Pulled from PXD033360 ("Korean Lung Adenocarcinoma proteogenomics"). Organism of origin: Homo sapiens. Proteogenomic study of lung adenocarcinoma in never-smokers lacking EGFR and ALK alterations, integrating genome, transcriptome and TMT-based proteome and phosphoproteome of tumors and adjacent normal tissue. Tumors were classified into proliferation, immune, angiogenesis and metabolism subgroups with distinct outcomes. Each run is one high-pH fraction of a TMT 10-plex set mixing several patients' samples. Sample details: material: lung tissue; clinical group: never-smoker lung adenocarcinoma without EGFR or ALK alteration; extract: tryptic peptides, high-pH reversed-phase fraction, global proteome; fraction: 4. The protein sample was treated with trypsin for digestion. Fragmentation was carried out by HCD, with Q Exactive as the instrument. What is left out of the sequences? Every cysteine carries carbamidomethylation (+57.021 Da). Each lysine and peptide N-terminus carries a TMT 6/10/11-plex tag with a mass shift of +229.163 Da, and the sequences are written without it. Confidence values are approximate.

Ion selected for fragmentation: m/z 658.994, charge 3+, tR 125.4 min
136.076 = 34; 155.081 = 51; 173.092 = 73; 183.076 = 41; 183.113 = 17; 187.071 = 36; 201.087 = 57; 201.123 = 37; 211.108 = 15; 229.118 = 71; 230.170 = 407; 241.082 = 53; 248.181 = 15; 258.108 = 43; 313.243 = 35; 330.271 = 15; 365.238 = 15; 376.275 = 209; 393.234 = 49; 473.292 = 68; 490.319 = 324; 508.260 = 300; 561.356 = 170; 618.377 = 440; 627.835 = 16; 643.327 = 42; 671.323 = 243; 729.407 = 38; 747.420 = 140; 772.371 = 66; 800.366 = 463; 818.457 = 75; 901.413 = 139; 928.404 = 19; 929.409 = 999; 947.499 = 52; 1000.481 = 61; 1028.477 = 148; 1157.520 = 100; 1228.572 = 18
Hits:
  YDYEEVEAEGANK: very strong, 99%
Modifications: only the fixed ones; Matched intensity: 95%; Cleavages seen: 12 of 12; Neutral mass: 1973.960 Da; Order taken from the database: none
Peak annotations: [(136.076, "immonium Y"), (173.092, "EA-CO internal"), (183.076, "EA-H2O internal"), (187.071, "EG internal"), (201.087, "EA internal"), (201.123, "EV-CO internal"), (211.108, "EV-H2O internal"), (229.118, "EV internal"), (230.170, "intact tag"), (258.108, "AEG internal"), (365.238, "a1"), (376.275, "y1"), (393.234, "b1"), (473.292, "y2-NH3"), (490.319, "y2"), (508.260, "b2"), (561.356, "y3"), (618.377, "y4"), (643.327, "a3"), (671.323, "b3"), (729.407, "y5-H2O"), (747.420, "y5"), (772.371, "a4"), (800.366, "b4"), (818.457, "y6"), (901.413, "a5"), (929.409, "b5"), (947.499, "y7"), (1000.481, "a6"), (1028.477, "b6"), (1157.520, "b7")]